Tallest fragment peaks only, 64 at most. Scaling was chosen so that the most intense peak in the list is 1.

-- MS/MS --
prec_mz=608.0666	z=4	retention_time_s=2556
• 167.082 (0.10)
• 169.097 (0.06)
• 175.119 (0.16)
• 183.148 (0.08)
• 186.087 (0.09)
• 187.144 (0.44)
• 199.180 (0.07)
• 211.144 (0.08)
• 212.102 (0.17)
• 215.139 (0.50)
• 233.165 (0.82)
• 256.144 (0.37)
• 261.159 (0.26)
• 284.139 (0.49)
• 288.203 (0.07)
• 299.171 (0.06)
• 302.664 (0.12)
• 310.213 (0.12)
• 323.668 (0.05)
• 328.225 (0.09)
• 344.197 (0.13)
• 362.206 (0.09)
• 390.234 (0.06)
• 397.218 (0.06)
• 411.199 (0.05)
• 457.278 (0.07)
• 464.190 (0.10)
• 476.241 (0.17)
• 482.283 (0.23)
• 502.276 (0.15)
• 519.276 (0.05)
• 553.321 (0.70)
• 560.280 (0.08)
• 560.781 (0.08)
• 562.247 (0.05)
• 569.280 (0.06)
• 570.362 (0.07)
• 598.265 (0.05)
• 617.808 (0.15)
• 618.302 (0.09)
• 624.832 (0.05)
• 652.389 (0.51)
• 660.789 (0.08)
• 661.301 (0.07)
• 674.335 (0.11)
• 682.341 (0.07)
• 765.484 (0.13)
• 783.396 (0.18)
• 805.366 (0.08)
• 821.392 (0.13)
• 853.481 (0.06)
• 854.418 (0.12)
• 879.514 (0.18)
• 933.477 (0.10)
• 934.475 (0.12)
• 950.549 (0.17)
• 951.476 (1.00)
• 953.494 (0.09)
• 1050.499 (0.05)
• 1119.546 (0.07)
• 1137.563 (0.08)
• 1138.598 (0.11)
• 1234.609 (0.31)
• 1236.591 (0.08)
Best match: ASAPNDHPLFIQGMANLVAGHLR
Match confidence: probable, 90%
Mods: none
Mass error: -2.5 ppm
Intensity explained: 23%
Cleavages seen: 8 of 22
Species: Echinococcus multilocularis
Measured neutral mass: 2428.237 Da
Residues the ladder does not order: A1-F10, I11-M14, N16-L17, G20-H21
Ions assigned: 175.12 y1; 212.10 b3-H2O; 288.20 y2; 299.17 IQG internal; 464.19 PNDH internal; 482.28 y4; 553.32 y5; 652.39 y6; 879.51 y8; 950.55 y9; 1050.50 b10
Probable second peptide in the scan: FLTLLPWPATYEKDK/3 at m/z 608.00, with 261.16 b2; 362.21 b3; 390.23 y3; 519.28 y4; 682.34 y5; 951.48 y8; 1137.56 y9; 1234.61 y10

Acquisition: Sampled organism(s): Echinococcus multilocularis. Digestion enzyme: trypsin. How were the ions fragmented? By HCD.